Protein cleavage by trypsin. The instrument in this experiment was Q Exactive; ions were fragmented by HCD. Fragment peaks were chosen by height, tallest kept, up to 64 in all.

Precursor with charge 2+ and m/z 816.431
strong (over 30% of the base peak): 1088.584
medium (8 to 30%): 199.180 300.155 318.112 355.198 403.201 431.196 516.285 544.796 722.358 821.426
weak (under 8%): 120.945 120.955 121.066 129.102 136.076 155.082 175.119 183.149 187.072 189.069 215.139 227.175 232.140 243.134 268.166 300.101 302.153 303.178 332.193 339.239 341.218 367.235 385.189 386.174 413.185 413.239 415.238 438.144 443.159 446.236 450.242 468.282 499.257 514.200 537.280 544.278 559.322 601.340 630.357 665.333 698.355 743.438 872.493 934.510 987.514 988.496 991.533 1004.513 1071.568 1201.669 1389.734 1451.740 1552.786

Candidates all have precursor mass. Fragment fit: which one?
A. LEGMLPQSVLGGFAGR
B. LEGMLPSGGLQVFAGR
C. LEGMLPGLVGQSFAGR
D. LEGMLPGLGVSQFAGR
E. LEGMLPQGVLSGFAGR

C fits best. Counting the matched b and y ions gives 14 for A, 14 for B, 20 for C, 18 for D and 14 for E.

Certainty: confident
Fragment ions:
- int(PG), 155.08
- y1, 175.12
- int(EG), 187.07
- int(GM), 189.07
- a2, 215.14
- y2, 232.14
- b2, 243.13
- int(LPG), 268.17
- int(EGM-H2O), 300.10
- b3, 300.16
- int(GML), 302.15
- y3, 303.18
- int(EGM), 318.11
- int(PGLV), 367.24
- a4, 403.20
- b4-H2O, 413.19
- b4, 431.20
- y4, 450.24
- a5, 516.29
- y5, 537.28
- b5, 544.28
- y11 2+, 544.80
- y12 2+, 601.34
- y6, 665.33
- b7, 698.36
- y7, 722.36
- y8, 821.43
- y9, 934.51
- y10, 991.53
- y11-NH3, 1071.57
- y11, 1088.58
- y12, 1201.67
- y14, 1389.73